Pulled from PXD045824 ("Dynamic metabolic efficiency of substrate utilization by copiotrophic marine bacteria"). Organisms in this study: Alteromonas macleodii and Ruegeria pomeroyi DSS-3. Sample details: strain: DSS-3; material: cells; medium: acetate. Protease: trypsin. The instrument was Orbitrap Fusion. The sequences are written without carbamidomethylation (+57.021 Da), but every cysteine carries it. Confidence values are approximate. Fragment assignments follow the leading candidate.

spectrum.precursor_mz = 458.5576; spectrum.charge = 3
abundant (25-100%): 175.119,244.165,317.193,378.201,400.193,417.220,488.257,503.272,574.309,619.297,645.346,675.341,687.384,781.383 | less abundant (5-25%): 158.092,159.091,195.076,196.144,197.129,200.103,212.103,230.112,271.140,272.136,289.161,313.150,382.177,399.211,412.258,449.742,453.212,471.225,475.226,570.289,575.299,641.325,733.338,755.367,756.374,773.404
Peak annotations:
175.119,y1
289.161,y2
417.220,y3
488.257,y4
619.297,y5
733.338,y6
197.129,b2
570.289,b6
641.325,b7
755.367,b8
158.092,y1-NH3
272.136,y2-NH3
399.211,y3-H2O
400.193,y3-NH3
471.225,y4-NH3
212.103,int. SAA-H2O
230.112,int. SAA
313.150,int. PNT
Proposed sequence: VPNTSAANMAQNR (prob. 99%)
Modified residues: none
Molecular formula: C54H92N20O20S
Theoretical neutral mass: 1372.6517 Da
Mass error: -0.6 ppm
Bond coverage: 8 of 12
Protein: OmpA family protein (SPOA0004, Q5LLK5)
Residues: 160-172
Species: Ruegeria pomeroyi
Precursor neutral mass: 1372.651 Da